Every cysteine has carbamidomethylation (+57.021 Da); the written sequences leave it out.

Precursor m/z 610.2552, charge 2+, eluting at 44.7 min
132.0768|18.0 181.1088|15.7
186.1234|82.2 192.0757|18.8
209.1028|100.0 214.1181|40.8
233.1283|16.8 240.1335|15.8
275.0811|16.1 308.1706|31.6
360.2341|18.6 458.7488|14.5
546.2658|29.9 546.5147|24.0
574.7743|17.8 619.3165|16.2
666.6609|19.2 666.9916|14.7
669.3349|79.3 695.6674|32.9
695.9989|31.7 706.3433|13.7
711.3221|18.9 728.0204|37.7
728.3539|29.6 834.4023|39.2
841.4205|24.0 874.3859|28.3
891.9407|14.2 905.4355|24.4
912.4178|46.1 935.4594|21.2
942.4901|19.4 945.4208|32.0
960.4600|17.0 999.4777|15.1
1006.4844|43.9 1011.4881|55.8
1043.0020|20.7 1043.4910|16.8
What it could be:
1) NCAYTQCFR (90%)
Precursor error: +4.0 ppm
Matched intensity: 8%
Cleavages seen: 3 of 8
Neutral mass: 1218.496 Da
Stretches of unproven order: N1-C2, T5-R9
Matched peaks:
* 275.0811 = b2
* 711.3221 = y5
* 874.3859 = y6
* 945.4208 = y7

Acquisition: Protease for the digest: trypsin. Data were collected with HCD fragmentation on Orbitrap Exploris 480.